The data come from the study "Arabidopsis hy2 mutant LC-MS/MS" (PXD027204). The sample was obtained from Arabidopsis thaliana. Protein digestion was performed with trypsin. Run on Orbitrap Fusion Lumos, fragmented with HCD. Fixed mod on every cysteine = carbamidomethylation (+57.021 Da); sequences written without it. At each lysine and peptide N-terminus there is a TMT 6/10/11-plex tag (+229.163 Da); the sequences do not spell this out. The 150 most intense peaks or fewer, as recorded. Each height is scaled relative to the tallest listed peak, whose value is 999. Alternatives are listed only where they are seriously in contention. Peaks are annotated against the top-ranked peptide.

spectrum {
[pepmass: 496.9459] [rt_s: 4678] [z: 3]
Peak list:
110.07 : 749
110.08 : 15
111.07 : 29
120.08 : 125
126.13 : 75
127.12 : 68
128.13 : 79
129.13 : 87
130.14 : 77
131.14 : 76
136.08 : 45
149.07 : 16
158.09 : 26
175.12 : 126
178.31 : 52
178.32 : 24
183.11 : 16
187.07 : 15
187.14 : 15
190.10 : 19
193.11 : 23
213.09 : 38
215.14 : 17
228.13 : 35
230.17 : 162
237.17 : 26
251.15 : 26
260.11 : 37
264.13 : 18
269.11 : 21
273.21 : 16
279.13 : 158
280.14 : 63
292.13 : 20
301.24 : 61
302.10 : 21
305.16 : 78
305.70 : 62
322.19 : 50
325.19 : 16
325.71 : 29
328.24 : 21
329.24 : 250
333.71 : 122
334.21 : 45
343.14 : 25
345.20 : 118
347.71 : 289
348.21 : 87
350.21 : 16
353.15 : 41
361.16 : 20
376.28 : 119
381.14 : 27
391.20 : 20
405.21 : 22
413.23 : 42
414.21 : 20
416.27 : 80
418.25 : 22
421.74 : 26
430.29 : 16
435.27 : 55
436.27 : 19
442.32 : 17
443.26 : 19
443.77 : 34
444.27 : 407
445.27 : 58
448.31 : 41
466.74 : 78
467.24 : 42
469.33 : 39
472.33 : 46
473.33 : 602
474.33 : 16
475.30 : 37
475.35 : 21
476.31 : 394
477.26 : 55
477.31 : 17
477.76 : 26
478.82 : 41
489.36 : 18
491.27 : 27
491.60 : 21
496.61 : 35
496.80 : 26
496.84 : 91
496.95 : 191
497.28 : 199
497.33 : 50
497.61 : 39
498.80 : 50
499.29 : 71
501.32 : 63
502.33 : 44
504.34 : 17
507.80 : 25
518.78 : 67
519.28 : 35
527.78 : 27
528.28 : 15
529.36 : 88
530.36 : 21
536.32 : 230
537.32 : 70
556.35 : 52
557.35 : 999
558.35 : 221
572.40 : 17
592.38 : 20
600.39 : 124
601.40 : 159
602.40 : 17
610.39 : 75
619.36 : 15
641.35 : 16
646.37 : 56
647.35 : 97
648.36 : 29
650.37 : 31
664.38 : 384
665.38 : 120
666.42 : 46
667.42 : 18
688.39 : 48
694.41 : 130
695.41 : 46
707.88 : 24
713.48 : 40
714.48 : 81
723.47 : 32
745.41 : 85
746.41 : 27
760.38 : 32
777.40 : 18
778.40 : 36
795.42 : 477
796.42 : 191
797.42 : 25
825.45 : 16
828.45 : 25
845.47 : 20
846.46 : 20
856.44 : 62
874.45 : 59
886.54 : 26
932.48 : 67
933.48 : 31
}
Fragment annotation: H immonium at 110.07 | H immonium M+1 at 111.07 | F immonium at 120.08 | reporter at 126.13 | reporter at 127.12 | reporter at 128.13 | reporter at 129.13 | reporter at 130.14 | reporter at 131.14 | y1-NH3 at 158.09 | y1 at 175.12 | TI-CO internal at 187.14 | TI internal at 215.14 | cleaved tag at 230.17 | LH internal at 251.15 | MQ internal at 260.11 | HM internal at 269.11 | y2-NH3 at 305.16 | y2 at 322.19 | MQT-H2O internal at 343.14 | b1 at 345.20 | b4(2+) at 347.71 | b4(2+) M+1 at 348.21 | MQT internal at 361.16 | b5(2+) at 413.23 | a2 at 416.27 | y3-NH3 at 418.25 | y3 at 435.27 | y3 M+1 at 436.27 | b2 at 444.27 | b2 M+1 at 445.27 | y7(2+) at 466.74 | y7(2+) M+1 at 467.24 | b6(2+) at 477.26 | b6(2+) M+1 at 477.76 | precursor-NH3(3+) at 491.27 | precursor-NH3(3+) M+1 at 491.60 | precursor(3+) at 496.95 | precursor(3+) M+1 at 497.28 | precursor(3+) M+2 at 497.61 | b7-H2O(2+) at 518.78 | b7-H2O(2+) M+1 at 519.28 | b7(2+) at 527.78 | b7(2+) M+1 at 528.28 | a3 at 529.36 | a3 M+1 at 530.36 | y4 at 536.32 | y4 M+1 at 537.32 | b3 at 557.35 | b3 M+1 at 558.35 | y5-H2O at 646.37 | y5-NH3 at 647.35 | y5-NH3 M+1 at 648.36 | y5 at 664.38 | y5 M+1 at 665.38 | a4 at 666.42 | a4 M+1 at 667.42 | b4 at 694.41 | b4 M+1 at 695.41 | y6-H2O at 777.40 | y6-NH3 at 778.40 | y6 at 795.42 | y6 M+1 at 796.42 | y6 M+2 at 797.42 | b5 at 825.45 | y7 at 932.48 | y7 M+1 at 933.48
Best match: DVLHMQTIFR
Match probability: 99%
Not ruled out: none close
Chemical formula: C64[13C]4H110N17[15N]O17S | Theoretical neutral mass: 1487.8122 Da | Error: +2.5 ppm | Matched intensity: 62% | Observed mass: 1487.816 Da | Residues the ladder does not order: none